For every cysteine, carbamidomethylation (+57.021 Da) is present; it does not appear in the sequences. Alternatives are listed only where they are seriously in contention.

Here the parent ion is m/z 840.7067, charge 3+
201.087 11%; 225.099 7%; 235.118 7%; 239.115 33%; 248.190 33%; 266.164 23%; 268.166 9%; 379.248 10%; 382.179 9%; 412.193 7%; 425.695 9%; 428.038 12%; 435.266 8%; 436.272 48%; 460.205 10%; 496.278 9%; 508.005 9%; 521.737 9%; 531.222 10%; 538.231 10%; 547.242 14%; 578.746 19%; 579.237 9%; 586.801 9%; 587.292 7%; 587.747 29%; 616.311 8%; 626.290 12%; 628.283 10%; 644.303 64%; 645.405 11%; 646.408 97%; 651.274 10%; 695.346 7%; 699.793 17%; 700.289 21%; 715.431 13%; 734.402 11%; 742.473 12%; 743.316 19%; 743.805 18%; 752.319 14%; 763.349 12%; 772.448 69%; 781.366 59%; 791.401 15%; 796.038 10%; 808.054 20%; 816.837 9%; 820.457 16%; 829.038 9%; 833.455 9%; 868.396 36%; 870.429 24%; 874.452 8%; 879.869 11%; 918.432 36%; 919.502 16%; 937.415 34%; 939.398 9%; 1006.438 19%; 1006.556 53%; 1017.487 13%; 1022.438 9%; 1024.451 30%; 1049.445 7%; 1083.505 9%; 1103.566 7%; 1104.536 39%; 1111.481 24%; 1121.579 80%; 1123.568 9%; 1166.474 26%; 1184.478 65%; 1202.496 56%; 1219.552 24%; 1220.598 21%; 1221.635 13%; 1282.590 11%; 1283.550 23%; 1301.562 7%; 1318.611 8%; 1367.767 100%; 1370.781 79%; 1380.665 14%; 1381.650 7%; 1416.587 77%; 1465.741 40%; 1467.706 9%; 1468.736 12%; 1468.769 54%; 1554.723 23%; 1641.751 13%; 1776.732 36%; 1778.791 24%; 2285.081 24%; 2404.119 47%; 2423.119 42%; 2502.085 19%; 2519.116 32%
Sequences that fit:
  HTEYLHSSSCVDSFGS[+79.9663]PLGLDK[+4.0251], 0.99
PTMs: phosphorylation on S16 and a SILAC label on K22
Matched intensity: 57%
Cleavages seen: 15 of 21
Protein: Zinc finger protein 644 (ZNF644, Q9H582)
Location: 604-625
Taxon: Homo sapiens
Measured neutral mass: 2519.098 Da
Residues whose order the peaks leave open: H1-T2, E3-Y4, G15-S16, P17-L18, D21-K22
Peaks accounted for: internal HS 225.099, b2 239.115, y2 266.164, internal PLG 268.166, y3 379.248, b6-H2O++ 382.179, b7-H2O++ 425.695, y4 436.272, internal PLGLD 496.278, b9++ 521.737, b4 531.222, a5 616.311, b5-H2O 626.290, b5 644.303, y6 646.408, b11++ 651.274, b12-H2O++ 699.793, b12-H2O++ M+1 700.289, y7-H3PO4 715.431, b13-H2O++ 743.316, b13++ 752.319, b6-H2O 763.349, y8-H3PO4 772.448, b6 781.366, p-H3PO4+++ 808.054, b14-H2O++ 816.837, b7 868.396, y8 870.429, y9-H3PO4 919.502, b8-H2O 937.415, y10-H3PO4 1006.556, y9 1017.487, b19-H3PO4++ 1022.438, b9-H2O 1024.451, y10 1104.536, y11-H3PO4 1121.579, b10-H2O 1184.478, b10 1202.496, y11 1219.552, b11-H2O 1283.550, b11 1301.562, y12 1318.611, y13-H3PO4 1380.665, b12 1416.587, y14-H3PO4 1467.706, y15-H3PO4 1554.723, y16-H3PO4 1641.751, b16-H3PO4 1776.732, y21-H3PO4 2285.081

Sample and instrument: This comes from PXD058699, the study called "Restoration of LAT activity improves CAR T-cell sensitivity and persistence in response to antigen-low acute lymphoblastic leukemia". The sample material stems from Homo sapiens. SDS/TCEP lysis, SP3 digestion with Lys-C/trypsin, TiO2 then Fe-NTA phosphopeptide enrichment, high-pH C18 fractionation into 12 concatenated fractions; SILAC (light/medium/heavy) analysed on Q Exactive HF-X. The proteins underwent trypsin digestion. The mass spectrometer used for acquisition was Q Exactive HF-X. Note that fragments of known charge are reported as if singly charged.